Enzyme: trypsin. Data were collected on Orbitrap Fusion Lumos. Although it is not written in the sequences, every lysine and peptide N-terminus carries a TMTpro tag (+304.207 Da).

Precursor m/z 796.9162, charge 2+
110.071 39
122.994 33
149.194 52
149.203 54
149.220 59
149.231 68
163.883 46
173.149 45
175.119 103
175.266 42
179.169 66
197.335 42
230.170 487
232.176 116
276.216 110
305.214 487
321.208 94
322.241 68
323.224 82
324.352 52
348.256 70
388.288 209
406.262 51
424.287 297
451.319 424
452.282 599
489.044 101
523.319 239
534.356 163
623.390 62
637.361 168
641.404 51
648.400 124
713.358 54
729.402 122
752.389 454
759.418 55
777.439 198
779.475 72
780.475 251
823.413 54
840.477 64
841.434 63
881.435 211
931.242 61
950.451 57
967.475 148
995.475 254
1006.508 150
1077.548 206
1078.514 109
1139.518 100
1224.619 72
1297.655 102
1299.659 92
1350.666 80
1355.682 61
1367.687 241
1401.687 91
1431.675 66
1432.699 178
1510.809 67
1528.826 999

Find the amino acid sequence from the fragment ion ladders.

Precursor m/z = 796.9162, charge = 2+, neutral mass = 1591.818 Da.

b series read N-terminus first; origin at a proton (1.007):
b1 452.282: +451.275 = F with the terminal +304.21
b2 523.319: +71.037 = A
b3 637.361: +114.042 = N
b4 752.389: +115.028 = D
b5 881.435: +129.046 = E
b6 995.475: +114.040 = N
MH+ minus water minus the last b ion: 579.34 = perhaps K(+304.21) + M(+15.99) (order unknown)

That gives FANDEN[579.34 Da]; these steps do not settle the rest.

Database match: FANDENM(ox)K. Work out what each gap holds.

Gap 579.34 -> M(ox)K(tmtpro) (579.338)
Its calculated mass is 1591.816 Da, and the precursor gives 1591.818.

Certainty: 0.99
Identified fragments:
451.319,y1 +K
841.434,y4 +ENM(ox)
452.282,b1 +F
523.319,b2 +A
637.361,b3 +N
752.389,b4 +D
881.435,b5 +E
995.475,b6 +N
534.356,y2-CH4SO
648.400,y3-CH4SO
777.439,y4-CH4SO
1006.508,y6-CH4SO
1077.548,y7-CH4SO
1078.514,b7-CH4SO
424.287,a1
967.475,a6
305.214,intact tag